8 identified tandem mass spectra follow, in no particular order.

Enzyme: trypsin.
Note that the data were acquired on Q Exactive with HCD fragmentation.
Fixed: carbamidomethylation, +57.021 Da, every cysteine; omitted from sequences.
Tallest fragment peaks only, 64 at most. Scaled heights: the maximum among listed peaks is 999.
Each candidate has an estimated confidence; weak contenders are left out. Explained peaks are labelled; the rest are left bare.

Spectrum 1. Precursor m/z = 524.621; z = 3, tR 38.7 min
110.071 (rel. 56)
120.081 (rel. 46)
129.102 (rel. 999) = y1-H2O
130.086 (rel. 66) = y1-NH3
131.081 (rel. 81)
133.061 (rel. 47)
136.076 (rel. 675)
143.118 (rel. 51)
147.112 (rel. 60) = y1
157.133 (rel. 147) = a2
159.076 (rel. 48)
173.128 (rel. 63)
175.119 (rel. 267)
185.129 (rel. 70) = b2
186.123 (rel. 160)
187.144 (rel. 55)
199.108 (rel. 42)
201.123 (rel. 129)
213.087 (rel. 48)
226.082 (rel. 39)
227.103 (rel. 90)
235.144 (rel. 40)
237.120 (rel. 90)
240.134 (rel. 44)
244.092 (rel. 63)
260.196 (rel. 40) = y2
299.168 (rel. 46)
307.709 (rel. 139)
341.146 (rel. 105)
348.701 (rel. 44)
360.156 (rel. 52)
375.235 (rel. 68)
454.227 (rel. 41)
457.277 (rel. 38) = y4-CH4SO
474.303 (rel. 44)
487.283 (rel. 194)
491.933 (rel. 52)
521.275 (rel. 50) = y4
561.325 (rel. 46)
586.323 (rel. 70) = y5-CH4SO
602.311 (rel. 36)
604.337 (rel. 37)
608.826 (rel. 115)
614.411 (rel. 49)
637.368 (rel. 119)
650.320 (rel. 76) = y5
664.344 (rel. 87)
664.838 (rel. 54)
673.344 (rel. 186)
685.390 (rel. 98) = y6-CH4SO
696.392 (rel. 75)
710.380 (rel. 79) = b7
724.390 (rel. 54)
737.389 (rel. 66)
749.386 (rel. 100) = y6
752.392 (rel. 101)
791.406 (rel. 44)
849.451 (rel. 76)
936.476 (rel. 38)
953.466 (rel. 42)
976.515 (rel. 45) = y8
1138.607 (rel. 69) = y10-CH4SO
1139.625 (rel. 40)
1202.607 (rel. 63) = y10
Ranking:
1. IAGKPENIVENM[Oxidation]IK [good, 90%]
Mods: oxidation on M12 | Elemental formula: C68H118N18O22S | Neutral mass: 1570.841 Da

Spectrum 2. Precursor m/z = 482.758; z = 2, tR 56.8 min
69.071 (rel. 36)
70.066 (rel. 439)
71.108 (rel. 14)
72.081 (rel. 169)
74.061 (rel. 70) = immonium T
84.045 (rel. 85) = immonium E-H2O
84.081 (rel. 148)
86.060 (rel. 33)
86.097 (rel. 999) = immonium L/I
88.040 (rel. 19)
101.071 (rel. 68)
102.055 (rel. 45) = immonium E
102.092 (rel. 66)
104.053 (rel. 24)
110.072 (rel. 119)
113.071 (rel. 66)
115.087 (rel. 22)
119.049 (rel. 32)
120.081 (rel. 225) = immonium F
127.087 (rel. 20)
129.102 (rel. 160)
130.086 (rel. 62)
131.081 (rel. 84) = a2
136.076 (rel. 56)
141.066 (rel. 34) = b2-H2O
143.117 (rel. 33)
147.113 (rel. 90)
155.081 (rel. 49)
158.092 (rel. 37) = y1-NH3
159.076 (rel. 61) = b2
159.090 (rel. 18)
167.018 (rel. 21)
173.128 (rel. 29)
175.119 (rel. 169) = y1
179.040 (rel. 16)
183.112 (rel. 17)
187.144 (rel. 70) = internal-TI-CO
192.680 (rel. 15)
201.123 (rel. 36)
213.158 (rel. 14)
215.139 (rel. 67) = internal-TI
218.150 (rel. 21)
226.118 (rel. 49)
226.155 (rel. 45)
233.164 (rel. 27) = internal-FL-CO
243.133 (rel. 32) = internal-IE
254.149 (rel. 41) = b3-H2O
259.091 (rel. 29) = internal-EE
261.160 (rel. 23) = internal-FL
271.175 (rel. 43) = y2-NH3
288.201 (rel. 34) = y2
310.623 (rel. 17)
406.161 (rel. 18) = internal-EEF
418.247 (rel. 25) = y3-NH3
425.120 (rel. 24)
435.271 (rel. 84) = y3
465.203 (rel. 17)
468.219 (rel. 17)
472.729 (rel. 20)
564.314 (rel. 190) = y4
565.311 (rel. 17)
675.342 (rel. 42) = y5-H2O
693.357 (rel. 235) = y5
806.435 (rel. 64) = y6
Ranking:
1. GTIEEFLR [firm, 99%]
Mods: none | Elemental formula: C43H69N11O14 | Neutral mass: 963.501 Da

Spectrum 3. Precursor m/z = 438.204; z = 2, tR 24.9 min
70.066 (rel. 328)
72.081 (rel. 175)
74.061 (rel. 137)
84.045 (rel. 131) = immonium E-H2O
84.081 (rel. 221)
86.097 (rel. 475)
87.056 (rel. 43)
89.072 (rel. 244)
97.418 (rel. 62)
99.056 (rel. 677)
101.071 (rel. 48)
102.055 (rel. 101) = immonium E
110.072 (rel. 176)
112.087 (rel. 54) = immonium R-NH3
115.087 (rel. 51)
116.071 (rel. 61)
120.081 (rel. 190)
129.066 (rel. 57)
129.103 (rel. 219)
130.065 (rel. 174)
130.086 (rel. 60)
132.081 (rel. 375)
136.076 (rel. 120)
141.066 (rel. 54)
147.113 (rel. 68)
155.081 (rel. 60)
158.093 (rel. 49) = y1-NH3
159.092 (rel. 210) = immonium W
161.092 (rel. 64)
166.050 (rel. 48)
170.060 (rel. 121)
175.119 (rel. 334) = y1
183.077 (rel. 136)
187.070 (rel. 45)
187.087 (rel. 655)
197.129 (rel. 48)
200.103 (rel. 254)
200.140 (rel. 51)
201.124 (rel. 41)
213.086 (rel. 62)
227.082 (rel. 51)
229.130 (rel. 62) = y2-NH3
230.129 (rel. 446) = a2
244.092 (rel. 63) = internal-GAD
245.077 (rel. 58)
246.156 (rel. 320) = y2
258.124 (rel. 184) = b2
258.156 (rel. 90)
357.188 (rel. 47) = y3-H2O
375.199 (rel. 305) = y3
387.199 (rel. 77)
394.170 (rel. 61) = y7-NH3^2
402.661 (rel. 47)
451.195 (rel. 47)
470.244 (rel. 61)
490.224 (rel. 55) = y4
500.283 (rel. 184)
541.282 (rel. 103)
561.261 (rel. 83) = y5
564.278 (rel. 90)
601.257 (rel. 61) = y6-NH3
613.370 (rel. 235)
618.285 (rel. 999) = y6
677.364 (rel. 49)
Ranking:
1. AWGADEAR [firm, 99%]
Mods: none | Elemental formula: C37H54N12O13 | Neutral mass: 874.393 Da

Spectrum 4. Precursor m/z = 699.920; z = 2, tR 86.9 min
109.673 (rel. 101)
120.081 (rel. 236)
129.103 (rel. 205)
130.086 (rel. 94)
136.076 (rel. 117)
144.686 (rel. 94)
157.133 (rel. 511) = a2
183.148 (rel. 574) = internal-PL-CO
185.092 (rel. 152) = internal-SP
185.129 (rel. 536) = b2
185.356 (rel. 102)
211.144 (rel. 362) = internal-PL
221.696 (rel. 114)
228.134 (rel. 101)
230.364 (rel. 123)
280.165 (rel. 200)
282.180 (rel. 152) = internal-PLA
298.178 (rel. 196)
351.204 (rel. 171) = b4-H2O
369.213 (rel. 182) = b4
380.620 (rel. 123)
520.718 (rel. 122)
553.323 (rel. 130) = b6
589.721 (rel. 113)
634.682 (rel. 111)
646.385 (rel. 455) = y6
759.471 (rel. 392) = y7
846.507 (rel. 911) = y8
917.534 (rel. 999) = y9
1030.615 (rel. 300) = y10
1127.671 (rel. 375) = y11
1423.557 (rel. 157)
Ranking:
1. ALSPLASLSGLLTR [firm, 99%]
Mods: none | Elemental formula: C62H111N17O19 | Neutral mass: 1397.825 Da

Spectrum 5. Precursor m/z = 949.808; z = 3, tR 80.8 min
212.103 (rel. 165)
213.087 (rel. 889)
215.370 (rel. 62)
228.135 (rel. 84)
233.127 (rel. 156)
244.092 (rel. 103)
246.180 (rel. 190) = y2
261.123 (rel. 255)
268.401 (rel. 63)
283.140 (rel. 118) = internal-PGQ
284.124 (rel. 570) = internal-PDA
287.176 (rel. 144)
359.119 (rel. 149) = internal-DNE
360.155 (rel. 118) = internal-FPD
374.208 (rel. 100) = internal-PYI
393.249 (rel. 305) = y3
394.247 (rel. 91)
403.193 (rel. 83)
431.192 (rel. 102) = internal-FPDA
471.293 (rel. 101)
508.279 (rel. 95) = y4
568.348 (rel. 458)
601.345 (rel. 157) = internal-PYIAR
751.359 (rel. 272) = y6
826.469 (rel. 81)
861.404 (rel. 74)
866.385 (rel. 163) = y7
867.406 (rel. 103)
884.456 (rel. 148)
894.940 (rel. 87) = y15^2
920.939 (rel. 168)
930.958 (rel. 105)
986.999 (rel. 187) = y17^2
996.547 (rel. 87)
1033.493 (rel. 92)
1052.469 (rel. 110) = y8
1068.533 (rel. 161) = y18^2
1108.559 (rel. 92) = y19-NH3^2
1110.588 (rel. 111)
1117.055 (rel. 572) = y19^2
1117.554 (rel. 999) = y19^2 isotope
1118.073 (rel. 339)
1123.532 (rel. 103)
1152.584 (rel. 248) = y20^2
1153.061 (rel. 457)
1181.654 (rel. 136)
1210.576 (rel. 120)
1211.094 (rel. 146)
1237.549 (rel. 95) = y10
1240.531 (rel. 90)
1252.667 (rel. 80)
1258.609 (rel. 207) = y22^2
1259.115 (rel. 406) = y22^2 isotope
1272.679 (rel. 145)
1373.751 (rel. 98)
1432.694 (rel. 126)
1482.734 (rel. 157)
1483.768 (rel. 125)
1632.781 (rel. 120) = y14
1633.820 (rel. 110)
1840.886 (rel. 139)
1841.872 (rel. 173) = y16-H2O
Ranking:
1. ALFPDAPYIARPGQINAWDNEDFVK [firm, 99%]
Mods: none | Elemental formula: C132H191N33O38 | Neutral mass: 2846.402 Da

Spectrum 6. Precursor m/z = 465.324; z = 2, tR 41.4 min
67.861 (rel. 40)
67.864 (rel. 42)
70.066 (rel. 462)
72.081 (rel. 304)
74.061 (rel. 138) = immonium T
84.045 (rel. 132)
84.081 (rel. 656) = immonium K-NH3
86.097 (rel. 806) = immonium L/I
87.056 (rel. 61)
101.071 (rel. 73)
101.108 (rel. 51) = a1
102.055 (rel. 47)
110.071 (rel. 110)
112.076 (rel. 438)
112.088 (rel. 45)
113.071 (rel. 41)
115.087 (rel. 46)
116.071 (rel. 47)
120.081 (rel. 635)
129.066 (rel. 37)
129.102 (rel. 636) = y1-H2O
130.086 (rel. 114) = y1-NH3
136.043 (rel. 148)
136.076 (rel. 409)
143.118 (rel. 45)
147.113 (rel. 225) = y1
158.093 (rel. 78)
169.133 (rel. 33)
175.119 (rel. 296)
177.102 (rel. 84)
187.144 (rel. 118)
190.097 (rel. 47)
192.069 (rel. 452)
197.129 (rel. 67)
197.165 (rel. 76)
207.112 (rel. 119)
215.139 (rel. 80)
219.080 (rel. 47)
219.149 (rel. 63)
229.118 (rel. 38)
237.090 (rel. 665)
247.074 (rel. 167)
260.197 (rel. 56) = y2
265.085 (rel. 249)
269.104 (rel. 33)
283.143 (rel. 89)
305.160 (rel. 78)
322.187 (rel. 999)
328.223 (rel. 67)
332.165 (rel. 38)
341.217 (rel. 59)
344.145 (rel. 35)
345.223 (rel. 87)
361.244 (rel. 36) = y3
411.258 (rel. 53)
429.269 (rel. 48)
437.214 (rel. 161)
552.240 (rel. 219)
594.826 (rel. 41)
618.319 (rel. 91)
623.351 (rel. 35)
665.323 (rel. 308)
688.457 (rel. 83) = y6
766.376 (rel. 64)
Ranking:
1. KITLLTIK [good, 90%]
Mods: none | Elemental formula: C44H84N10O11 | Neutral mass: 928.633 Da

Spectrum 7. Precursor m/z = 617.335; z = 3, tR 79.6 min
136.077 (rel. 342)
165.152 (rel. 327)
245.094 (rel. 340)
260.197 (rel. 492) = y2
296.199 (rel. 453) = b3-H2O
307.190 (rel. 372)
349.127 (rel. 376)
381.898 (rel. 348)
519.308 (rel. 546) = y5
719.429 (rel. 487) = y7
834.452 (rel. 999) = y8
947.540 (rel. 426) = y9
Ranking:
1. LTVFGQDAAIDSLSTAIK [good, 90%]
Mods: none | Elemental formula: C82H136N20O28 | Neutral mass: 1848.983 Da

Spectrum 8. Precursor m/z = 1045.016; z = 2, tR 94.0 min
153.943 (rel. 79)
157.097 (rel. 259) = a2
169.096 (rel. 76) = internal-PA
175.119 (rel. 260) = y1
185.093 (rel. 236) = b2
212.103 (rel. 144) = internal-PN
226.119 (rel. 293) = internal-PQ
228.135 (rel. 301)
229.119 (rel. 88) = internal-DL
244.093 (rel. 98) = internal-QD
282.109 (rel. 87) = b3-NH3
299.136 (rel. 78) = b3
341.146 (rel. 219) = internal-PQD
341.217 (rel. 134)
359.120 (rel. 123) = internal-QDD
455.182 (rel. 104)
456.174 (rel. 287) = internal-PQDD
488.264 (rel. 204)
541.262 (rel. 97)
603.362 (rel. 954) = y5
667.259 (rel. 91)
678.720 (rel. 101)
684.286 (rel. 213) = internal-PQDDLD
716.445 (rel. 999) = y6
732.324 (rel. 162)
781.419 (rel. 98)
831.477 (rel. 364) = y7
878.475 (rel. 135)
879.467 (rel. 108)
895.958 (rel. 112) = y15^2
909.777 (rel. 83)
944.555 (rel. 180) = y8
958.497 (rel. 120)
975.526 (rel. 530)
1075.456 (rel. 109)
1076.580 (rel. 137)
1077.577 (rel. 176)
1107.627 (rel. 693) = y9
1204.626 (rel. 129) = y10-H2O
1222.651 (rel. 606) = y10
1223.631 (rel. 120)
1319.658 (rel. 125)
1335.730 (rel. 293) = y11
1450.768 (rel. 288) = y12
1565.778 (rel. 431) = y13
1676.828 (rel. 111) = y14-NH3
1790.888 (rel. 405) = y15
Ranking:
1. SPNPQDDLDYLDIPAFLR [firm, 99%]
Mods: none | Elemental formula: C94H141N23O31 | Neutral mass: 2088.017 Da